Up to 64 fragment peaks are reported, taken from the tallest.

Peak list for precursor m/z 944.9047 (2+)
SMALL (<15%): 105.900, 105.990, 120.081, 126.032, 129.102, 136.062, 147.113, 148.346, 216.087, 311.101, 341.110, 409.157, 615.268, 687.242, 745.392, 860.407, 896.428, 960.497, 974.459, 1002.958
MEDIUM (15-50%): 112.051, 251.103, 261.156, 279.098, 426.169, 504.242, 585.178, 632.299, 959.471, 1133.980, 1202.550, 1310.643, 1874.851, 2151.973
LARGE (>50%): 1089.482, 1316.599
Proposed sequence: DYFM[Oxidation]NIDNDIQNENK (0.99)
Modifications: oxidation on M4; Monoisotopic mass: 1887.7945 Da; Mass error: +0.2 ppm; Explained intensity: 62%; Cleavages seen: 12 of 14; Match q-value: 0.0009; Species: Exaiptasia diaphana; Order taken from the database: D1-Y2, N12-E13
Identified fragments: 120.08 Imm-F, 129.10 y1-H2O, 147.11 y1, 251.10 a2, 261.16 y2, 279.10 b2, 409.16 FM[Oxidation]N internal, 426.17 b3, 504.24 y4, 615.27 y5-NH3, 632.30 y5, 687.24 b5, 745.39 y6, 860.41 y7, 974.46 y8, 1089.48 y9, 1202.55 y10, 1316.60 y11

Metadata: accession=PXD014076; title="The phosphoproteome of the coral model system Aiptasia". Sample origin: Exaiptasia diaphana. The sample: material: whole anemones; extract: TiO2 phosphopeptide enrichment after high pH fractionation. Digested with trypsin. Fragment m/z values are singly charged equivalents where a charge could be assigned, and as recorded otherwise.